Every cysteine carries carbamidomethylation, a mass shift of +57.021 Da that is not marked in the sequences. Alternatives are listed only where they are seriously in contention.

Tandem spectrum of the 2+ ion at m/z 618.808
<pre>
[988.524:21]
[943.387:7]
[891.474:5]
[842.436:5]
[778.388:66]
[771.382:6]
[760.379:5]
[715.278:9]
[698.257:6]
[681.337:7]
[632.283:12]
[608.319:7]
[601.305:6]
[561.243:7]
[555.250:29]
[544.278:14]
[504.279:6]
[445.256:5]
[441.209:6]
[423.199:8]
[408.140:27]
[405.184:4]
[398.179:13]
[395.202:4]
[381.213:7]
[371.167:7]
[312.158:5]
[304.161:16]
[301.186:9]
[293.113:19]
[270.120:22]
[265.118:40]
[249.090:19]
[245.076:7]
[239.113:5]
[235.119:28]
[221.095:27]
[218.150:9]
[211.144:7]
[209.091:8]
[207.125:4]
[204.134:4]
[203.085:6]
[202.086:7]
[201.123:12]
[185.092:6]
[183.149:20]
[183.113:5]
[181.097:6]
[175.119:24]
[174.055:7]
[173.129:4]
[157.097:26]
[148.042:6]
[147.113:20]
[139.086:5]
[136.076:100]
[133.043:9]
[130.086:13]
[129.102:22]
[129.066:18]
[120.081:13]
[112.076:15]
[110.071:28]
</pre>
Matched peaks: y1 (147.113), y2 (218.150), y3 (381.213), y4 (544.278), y5 (681.337), y6 (778.388), y7 (891.474), y8 (988.524), b2 (249.090), y1-H2O (129.102), y1-NH3 (130.086), y2-NH3 (201.123), b2-CH4SO (185.092), a2 (221.095), int PHY (398.179), int PLPH (445.256), int PHYY (561.243), int PLPHY (608.319), int PHYYA (632.283), int PLPHYY (771.382), immonium H (110.071), immonium Y (136.076)
ID: M[Oxidation]TPLPHYYAK
Match confidence: firm, 99%
PTMs: oxidation on M1
Monoisotopic mass: 1235.6009 Da
Intensity explained: 47%
Protein: Annexin (LOC118278138, A0A9R0DZT6)
Protein positions: 91-100
Measured neutral mass: 1235.601 Da
Specificity: one end was not made by the enzyme

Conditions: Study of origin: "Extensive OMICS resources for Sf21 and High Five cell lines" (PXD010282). The study's record names Spodoptera frugiperda and Trichoplusia ni. Digestion protease: trypsin. Multiply charged fragments may be listed at their singly charged m/z, since the data were charge-deconvoluted.